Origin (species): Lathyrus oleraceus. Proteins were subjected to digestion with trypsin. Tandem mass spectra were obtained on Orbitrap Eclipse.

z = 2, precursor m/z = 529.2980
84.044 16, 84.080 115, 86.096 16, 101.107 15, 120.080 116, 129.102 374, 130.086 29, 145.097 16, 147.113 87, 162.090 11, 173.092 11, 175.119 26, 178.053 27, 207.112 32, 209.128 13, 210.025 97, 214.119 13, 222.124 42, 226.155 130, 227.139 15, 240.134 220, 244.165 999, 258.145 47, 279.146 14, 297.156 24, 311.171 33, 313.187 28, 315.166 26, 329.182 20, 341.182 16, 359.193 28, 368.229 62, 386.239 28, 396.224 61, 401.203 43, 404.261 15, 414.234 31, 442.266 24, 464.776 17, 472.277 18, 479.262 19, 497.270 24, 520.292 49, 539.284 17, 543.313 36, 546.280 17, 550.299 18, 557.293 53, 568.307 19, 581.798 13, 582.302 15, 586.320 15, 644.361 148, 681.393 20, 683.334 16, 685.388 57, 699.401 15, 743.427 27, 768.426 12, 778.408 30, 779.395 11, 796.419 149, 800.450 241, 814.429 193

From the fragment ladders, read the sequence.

Precursor m/z = 529.2980, charge = 2+, neutral mass = 1056.581 Da.

y series (read from the C-terminus; start 19.018, water plus a proton):
y1 147.113: +128.095 = K
y2 244.165: +97.052 = P
y3 359.193: +115.028 = D
y4 472.277: +113.084 = L/I
y5 543.313: +71.036 = A
y6 644.361: +101.048 = T
y7 743.427: +99.066 = V
y8 800.450: +57.023 = G
From the end of the y ladder to the whole peptide (MH+): 257.14 = perhaps E + K, or R + T (order unknown)

The b ions, taken from the N-terminus, build up from a proton (1.007):
b2 258.145: +257.138 = perhaps E + K, or R + T (order unknown)
b3 315.166: +57.021 = G
b4 414.234: +99.068 = V
b6 586.320: +172.086 = perhaps A + T (order unknown)
b7 699.401: +113.081 = L/I
b8 814.429: +115.028 = D
Going from the last b ion to the whole peptide (MH+ minus water): 225.15 = perhaps K + P (order unknown)

Putting the steps together: <gap 257.138>GVTALDPK. This is not a full sequence. L stands for leucine or isoleucine, which have the same mass.

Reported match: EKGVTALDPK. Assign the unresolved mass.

EK weighs 257.138, for the gap of 257.138.
Whole peptide: calculated 1056.582 Da, measured 1056.581.

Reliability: 0.99
Fragment ions:
m/z 147.11: y1 +K
m/z 244.17: y2 +P
m/z 359.19: y3 +D
m/z 472.28: y4 +L
m/z 543.31: y5 +A
m/z 644.36: y6 +T
m/z 743.43: y7 +V
m/z 800.45: y8 +G
m/z 464.78: y9++ +K
m/z 258.15: b2 +EK
m/z 315.17: b3 +G
m/z 414.23: b4 +V
m/z 586.32: b6 +TA
m/z 699.40: b7 +L
m/z 814.43: b8 +D
m/z 129.10: y1-H2O
m/z 130.09: y1-NH3
m/z 226.16: y2-H2O
m/z 227.14: y2-NH3
m/z 341.18: y3-H2O
m/z 240.13: b2-H2O
m/z 297.16: b3-H2O
m/z 396.22: b4-H2O
m/z 497.27: b5-H2O
m/z 568.31: b6-H2O
m/z 681.39: b7-H2O
m/z 796.42: b8-H2O
m/z 386.24: a4
m/z 520.29: prec-H2O++
m/z 145.10: internal TA-CO
m/z 173.09: internal TA
m/z 329.18: internal GVTA
m/z 401.20: internal TALD
m/z 84.04: Imm-E-H2O
m/z 84.08: Imm-K-NH3
m/z 86.10: Imm-L/I
m/z 101.11: Imm-K